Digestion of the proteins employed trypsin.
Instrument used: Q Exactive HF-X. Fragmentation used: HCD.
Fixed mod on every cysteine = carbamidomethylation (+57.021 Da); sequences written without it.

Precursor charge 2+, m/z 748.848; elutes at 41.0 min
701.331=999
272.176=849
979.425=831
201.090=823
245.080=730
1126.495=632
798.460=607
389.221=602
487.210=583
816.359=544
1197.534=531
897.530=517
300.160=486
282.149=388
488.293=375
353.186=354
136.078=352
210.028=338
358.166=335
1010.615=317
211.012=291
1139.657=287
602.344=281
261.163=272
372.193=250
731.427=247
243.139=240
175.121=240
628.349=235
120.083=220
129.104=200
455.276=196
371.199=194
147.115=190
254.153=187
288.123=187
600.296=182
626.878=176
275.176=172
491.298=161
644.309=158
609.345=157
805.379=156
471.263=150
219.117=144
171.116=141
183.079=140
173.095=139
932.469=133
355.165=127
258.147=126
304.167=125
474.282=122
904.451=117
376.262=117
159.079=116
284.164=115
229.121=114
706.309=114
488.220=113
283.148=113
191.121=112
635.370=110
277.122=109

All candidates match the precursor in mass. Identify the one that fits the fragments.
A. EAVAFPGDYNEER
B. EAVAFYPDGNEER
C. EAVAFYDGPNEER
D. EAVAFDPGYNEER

EAVAFYDGPNEER, option C.

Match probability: 99%
Ions assigned: y6 (701.33) | y8 (979.43) | b2 (201.09) | y9 (1126.50) | internal AVAF (389.22) | y7 (816.36) | y10 (1197.53) | b3 (300.16) | b3-H2O (282.15) | b4-H2O (353.19) | imm(Y) (136.08) | y1 (175.12) | imm(F) (120.08) | b4 (371.20) | y5 (644.31) | b2-H2O (183.08) | a2 (173.10) | y2 (304.17)